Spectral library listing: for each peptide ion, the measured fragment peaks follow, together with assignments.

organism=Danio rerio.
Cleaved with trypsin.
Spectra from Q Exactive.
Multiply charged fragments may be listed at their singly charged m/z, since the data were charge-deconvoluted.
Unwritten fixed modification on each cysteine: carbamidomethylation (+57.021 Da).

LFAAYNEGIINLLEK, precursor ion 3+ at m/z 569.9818
BEGIN PEAKS
* 101.071;9.63
* 102.055;27.51 <immonium E>
* 110.071;11.22
* 115.087;7.43
* 120.081;100.00 <immonium F>
* 129.066;4.24
* 129.102;24.76 <y1-H2O>
* 130.065;6.32
* 130.087;8.65 <y1-NH3>
* 136.076;43.33 <immonium Y>
* 141.102;5.31
* 143.118;12.25
* 144.066;5.73
* 147.113;25.29 <y1>
* 159.092;7.37
* 166.053;10.10
* 166.086;13.59
* 173.092;6.68
* 175.119;9.25
* 183.113;5.09
* 183.149;5.22
* 187.108;28.08
* 189.087;8.36
* 199.180;8.03 <internal II-CO>
* 200.139;26.46 <internal IN-CO>
* 201.086;5.42
* 201.123;7.39
* 204.134;10.27
* 215.103;5.79
* 215.139;5.96 <internal LE-CO>
* 216.124;5.82
* 227.176;7.83 <internal II>
* 228.134;35.89 <internal IN>
* 229.134;8.67
* 233.165;38.48 <a2>
* 243.134;4.84 <internal LE>
* 244.093;6.08 <internal NE>
* 258.145;9.89 <y2-H2O>
* 261.160;27.29 <b2>
* 267.134;8.97
* 276.156;7.01 <y2>
* 278.114;9.01 <internal YN>
* 290.148;5.99 <internal FAA>
* 293.133;13.72
* 321.126;7.04
* 327.203;5.75
* 332.198;11.71 <b3>
* 341.218;22.05 <internal IIN>
* 357.250;10.96
* 389.239;10.38 <y3>
* 403.234;7.04 <b4>
* 432.246;5.46
* 502.321;6.52 <y4>
* 506.297;4.09
* 538.291;4.98
* 616.367;20.78 <y5>
* 642.368;6.83
* 706.368;6.24
* 707.371;6.92
* 729.450;51.76 <y6>
* 755.452;5.94
* 819.457;4.53
* 899.563;11.35 <y8>
* 900.547;4.36
END PEAKS
Chance of being right: 0.99

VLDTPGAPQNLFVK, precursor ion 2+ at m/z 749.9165
BEGIN PEAKS
* 101.071;5.23 <immonium Q>
* 102.055;3.45
* 110.071;15.01
* 120.081;27.61 <immonium F>
* 127.086;2.57 <internal PG-CO>
* 129.102;8.86 <y1-H2O>
* 130.050;3.37
* 130.065;2.66
* 130.086;7.27 <y1-NH3>
* 136.076;28.59
* 141.102;2.80
* 143.118;4.71
* 147.113;13.88 <y1>
* 155.081;6.55 <internal PG>
* 159.091;12.46
* 171.076;4.12
* 171.113;4.40
* 173.128;4.06
* 175.119;8.89
* 185.165;48.07 <a2>
* 189.087;4.49 <internal DT-CO>
* 201.123;6.81 <internal LD-CO>
* 213.160;26.90 <b2>
* 215.139;2.67
* 217.082;21.67 <internal DT>
* 226.119;14.49 <internal PQ>
* 227.175;3.25
* 228.135;2.65 <internal NL>
* 229.117;5.38 <internal LD>
* 242.150;3.60
* 246.181;5.61 <y2>
* 251.103;3.22
* 283.142;2.78
* 312.154;3.26 <internal LDT-H2O>
* 324.146;2.76
* 328.187;22.38 <b3>
* 330.166;7.89 <internal LDT>
* 338.181;2.88
* 340.160;3.69 <internal PQN>
* 361.186;2.79
* 393.251;6.27 <y3>
* 429.233;9.95 <b4>
* 453.245;5.17 <internal PQNL>
* 506.323;4.54
* 572.295;6.41
* 588.228;5.99
* 620.372;2.70 <y5>
* 678.358;8.47
* 808.394;2.56
* 825.420;4.97
* 845.486;50.05 <y7>
* 914.359;4.92
* 916.522;4.92 <y8>
* 924.484;3.54
* 973.546;15.09 <y9>
* 1011.616;4.15
* 1053.573;2.76 <y10-NH3>
* 1070.597;100.00 <y10>
* 1072.582;3.68
* 1171.641;3.50 <y11>
* 1175.565;3.99
* 1268.650;3.92 <y12-H2O>
* 1286.666;15.81 <y12>
* 1499.751;5.27
END PEAKS
Chance of being right: 0.99

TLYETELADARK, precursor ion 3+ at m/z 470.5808
BEGIN PEAKS
* 101.071;1.94
* 110.071;2.43
* 120.081;3.81
* 129.102;2.69 <y1-H2O>
* 130.086;1.65 <y1-NH3>
* 136.076;8.90 <immonium Y>
* 137.083;1.00
* 139.021;3.41
* 143.118;7.21
* 147.112;1.87 <y1>
* 151.112;1.58
* 167.016;2.23
* 169.032;3.55
* 169.122;1.28
* 171.113;3.43
* 180.063;1.22
* 185.027;1.04
* 186.058;7.11
* 187.144;14.92 <a2>
* 188.054;1.81
* 197.090;1.11
* 201.123;3.34
* 202.053;1.41
* 215.139;1.73 <b2>
* 231.098;1.65
* 243.095;7.50
* 246.156;1.47
* 252.054;2.18
* 254.111;1.23
* 265.118;4.51
* 267.029;36.65
* 284.056;100.00
* 293.114;2.56
* 300.050;1.39
* 300.116;27.03
* 341.077;1.20
* 374.251;3.66 <y3>
* 452.201;2.03
* 489.278;1.41 <y4>
* 560.315;3.37 <y5>
* 673.396;2.62 <y6>
* 903.485;3.19 <y8>
* 1014.523;1.15 <y9-H2O>
* 1195.594;1.32 <y10>
END PEAKS
Chance of being right: 0.99